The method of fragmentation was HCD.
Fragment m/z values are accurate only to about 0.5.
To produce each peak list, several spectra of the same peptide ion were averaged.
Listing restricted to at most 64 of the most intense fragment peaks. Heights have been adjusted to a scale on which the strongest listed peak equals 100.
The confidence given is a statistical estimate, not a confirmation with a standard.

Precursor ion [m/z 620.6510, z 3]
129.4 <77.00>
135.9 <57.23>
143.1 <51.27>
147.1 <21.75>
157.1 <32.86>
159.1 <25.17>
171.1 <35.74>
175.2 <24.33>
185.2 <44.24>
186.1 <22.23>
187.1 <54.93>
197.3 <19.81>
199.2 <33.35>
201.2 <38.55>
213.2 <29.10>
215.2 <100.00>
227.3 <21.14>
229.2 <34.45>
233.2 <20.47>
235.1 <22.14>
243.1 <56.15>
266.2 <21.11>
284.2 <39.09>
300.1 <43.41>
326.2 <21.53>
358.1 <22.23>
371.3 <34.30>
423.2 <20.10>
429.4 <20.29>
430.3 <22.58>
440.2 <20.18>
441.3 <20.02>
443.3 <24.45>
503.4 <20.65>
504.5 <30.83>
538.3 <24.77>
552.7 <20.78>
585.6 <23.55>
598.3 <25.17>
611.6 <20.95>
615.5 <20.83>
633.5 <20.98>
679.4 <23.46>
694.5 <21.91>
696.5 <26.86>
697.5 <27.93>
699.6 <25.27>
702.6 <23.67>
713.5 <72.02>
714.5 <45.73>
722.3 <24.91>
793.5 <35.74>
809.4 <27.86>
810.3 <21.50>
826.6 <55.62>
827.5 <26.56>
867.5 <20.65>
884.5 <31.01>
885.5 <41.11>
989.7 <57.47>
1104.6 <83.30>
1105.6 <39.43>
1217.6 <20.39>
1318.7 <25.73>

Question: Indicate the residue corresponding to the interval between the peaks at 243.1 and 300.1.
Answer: The peaks are 57.0 apart, matching glycine (G) with residue mass 57.0.

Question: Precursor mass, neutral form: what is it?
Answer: The value is 1858.931 Da, the product of (m/z − 1.00728) and 3.

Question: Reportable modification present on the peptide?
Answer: No modification to report.

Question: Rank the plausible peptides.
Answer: IEGLETLDYLDNLSHK
Probability: 0.99

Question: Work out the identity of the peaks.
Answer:
mz,ion
135.9,Imm-Y
147.1,y1
215.2,a2
243.1,b2
266.2,y2-H2O
284.2,y2
300.1,b3
371.3,y3
440.2,y11^3
552.7,y9^2
598.3,y5
696.5,y6-NH3
713.5,y6
809.4,y14^2 or y7-NH3
826.6,y7
827.5,y7+i
989.7,y8
1104.6,y9
1105.6,y9+i
1217.6,y10
1318.7,y11

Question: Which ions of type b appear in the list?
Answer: b2 and b3.